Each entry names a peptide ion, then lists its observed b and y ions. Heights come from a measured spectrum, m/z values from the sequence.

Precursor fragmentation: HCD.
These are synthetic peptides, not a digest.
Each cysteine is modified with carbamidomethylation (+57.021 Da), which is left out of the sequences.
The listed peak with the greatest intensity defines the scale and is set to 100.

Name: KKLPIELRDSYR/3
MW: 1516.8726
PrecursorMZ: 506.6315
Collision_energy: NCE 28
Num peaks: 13
129.102 47 b2++
175.119 9 y1
257.197 9 b2
338.182 4 y2
370.281 9 b3
405.217 24 y6++
425.214 5 y3
526.280 2 y8++
574.807 83 y9++
631.349 100 y10++
672.388 2 b11++
695.396 93 y11++
709.461 4 b6

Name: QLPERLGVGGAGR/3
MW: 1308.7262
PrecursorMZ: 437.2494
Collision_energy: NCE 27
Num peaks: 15
175.119 7 y1
232.140 1 y2
242.150 4 b2
303.178 2 y3
360.199 2 y4
397.730 1 b7++
417.220 10 y5
421.751 4 y9++
486.273 5 y10++
516.289 2 y6
534.799 100 y11++
573.310 2 y7
591.341 2 y12++
686.394 1 y8
794.452 1 b7

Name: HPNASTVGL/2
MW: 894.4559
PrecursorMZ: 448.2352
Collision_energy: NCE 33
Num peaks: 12
132.102 72 y1
189.123 100 y2
235.119 47 b2
254.119 1 b5++
288.192 4 y3
349.162 4 b3
420.199 8 b4
507.231 7 b5
608.279 44 b6
661.352 19 y7
707.347 15 b7
764.369 15 b8

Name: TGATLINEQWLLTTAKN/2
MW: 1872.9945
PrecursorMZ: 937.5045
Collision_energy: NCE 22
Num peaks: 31
133.061 2 y1
230.114 8 b3
261.156 23 y2
331.161 20 b4
332.193 26 y3
433.241 45 y4
444.245 53 b5
534.288 80 y5
557.329 47 b6
647.372 53 y6
671.372 9 b7
715.886 4 y12++
760.456 24 y7
772.428 4 y13++
800.415 13 b8
822.951 14 y14++
858.470 6 y15++
871.478 5 b16++
886.981 3 y16++
946.536 26 y8
1074.594 23 y9
1114.553 16 b10
1203.637 24 y10
1227.637 25 b11
1317.680 100 y11
1340.721 24 b12
1430.764 50 y12
1441.769 12 b13
1542.816 3 b14
1543.848 12 y13
1644.896 3 y14

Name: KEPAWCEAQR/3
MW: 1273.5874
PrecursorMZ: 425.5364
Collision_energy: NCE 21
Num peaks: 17
175.119 4 y1
187.611 1 y3++
258.145 3 b2
303.178 6 y2
306.661 15 b5++
332.148 15 y5++
374.215 29 y3
386.676 7 b6++
426.235 100 b4
451.197 2 b7++
503.257 52 y4
509.232 6 y8++
612.314 17 b5
663.288 26 y5
772.345 5 b6
849.367 1 y6
901.387 2 b7

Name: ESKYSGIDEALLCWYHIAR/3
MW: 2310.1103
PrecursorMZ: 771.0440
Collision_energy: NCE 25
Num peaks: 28
175.119 4 y1
246.156 5 y2
248.653 2 y4++
359.240 4 y3
423.224 2 y6++
496.299 7 y4
503.240 4 y7++
508.240 3 b4
540.746 3 b10++
559.782 5 y8++
597.288 2 b11++
616.324 3 y9++
659.362 5 y5
716.364 3 y11++
765.378 100 b7
773.877 3 y12++
845.442 10 y6
858.930 7 y14++
902.446 11 y15++
976.946 3 b16++
983.978 9 y16++
1005.472 18 y7
1009.447 2 b9
1048.025 2 y17++
1080.484 4 b10
1118.556 10 y8
1193.568 4 b11
1231.641 3 y9

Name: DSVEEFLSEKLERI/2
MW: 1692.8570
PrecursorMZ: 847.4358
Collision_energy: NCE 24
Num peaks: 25
203.066 8 b2
288.203 28 y2
302.135 15 b3
417.246 26 y3
431.177 26 b4
530.330 40 y4
560.220 40 b5
567.830 20 y9++
632.351 42 y10++
658.425 40 y5
696.872 53 y11++
707.288 35 b6
746.406 37 y12++
781.888 94 b13++
787.467 28 y6
789.922 84 y13++
820.372 27 b7
874.499 100 y7
907.404 6 b8
987.583 55 y8
1036.447 5 b9
1134.652 43 y9
1263.694 22 y10
1277.626 7 b11
1392.737 9 y11

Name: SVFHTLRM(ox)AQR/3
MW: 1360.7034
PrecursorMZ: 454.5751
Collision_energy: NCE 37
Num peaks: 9
175.119 100 y1
187.108 91 b2
303.178 8 y2
374.215 36 y3
395.721 20 y6++
446.245 67 y7++
514.775 53 y8++
588.309 77 y9++
790.435 7 y6

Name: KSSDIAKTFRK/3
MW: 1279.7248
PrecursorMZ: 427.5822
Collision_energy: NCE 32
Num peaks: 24
147.113 2 y1
216.134 2 b2
276.169 6 y4++
303.166 1 b3
303.214 4 y2
340.216 8 y5++
375.735 10 y6++
416.232 3 b8++
418.193 17 b4
432.277 14 y7++
450.282 20 y3
489.790 9 y8++
531.277 6 b5
533.306 23 y9++
551.330 100 y4
567.817 9 b10++
576.822 51 y10++
602.314 5 b6
679.425 49 y5
730.409 1 b7
750.462 52 y6
863.546 7 y7
978.573 5 y8
1065.605 1 y9

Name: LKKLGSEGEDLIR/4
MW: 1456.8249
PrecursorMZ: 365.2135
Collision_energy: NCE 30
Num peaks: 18
144.605 1 y2++
175.119 54 y1
201.147 4 y3++
242.186 6 b2
288.203 100 y2
314.213 1 b6++
370.281 2 b3
378.734 2 b7++
401.287 22 y3
407.245 9 b8++
471.766 6 b9++
483.365 2 b4
516.314 13 y4
529.280 10 b10++
627.419 1 b6
756.461 1 b7
813.483 2 b8
942.525 1 b9

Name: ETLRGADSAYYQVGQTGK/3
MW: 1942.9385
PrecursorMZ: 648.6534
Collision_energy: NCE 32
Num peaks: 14
147.113 19 y1
204.134 19 y2
305.182 23 y3
440.730 5 y8++
490.262 81 y5
589.330 87 y6
717.389 42 y7
743.368 22 b7
830.400 22 b8
880.452 38 y8
901.437 100 b9
1043.516 17 y9
1064.501 76 b10
1227.564 8 b11

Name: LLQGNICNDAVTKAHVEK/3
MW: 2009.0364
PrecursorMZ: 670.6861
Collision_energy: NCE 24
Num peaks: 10
147.113 49 y1
227.175 53 b2
355.234 23 b3
375.224 17 y3
686.338 64 y12++
742.880 35 y13++
799.901 18 y14++
828.412 100 y15++
892.441 84 y16++
932.473 19 b17++

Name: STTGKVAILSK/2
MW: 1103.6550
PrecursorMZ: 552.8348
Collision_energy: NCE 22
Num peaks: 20
147.113 23 y1
189.087 23 b2
234.145 49 y2
347.229 25 y3
408.271 5 y8++
436.266 4 b9++
458.795 100 y9++
460.313 9 y4
475.251 9 b5
479.782 7 b10++
509.319 18 y10++
531.350 19 y5
574.320 14 b6
630.419 33 y6
645.357 8 b7
758.441 20 b8
815.535 29 y8
871.525 39 b9
916.583 40 y9
958.557 20 b10

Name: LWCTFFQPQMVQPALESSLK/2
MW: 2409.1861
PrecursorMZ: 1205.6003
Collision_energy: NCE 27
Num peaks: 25
147.113 1 y1
300.171 7 b2
434.261 4 y4
460.201 9 b3
561.249 4 b4
563.304 3 y5
676.388 3 y6
708.317 7 b5
714.382 2 y13++
844.477 36 y8
855.386 9 b6
972.536 13 y9
983.444 13 b7
1071.604 8 y10
1202.645 7 y11
1208.556 2 b9
1330.703 2 y12
1339.596 2 b10
1427.756 100 y13
1438.665 2 b11
1555.815 9 y14
1566.723 4 b12
1702.883 14 y15
1849.952 3 y16
1950.999 2 y17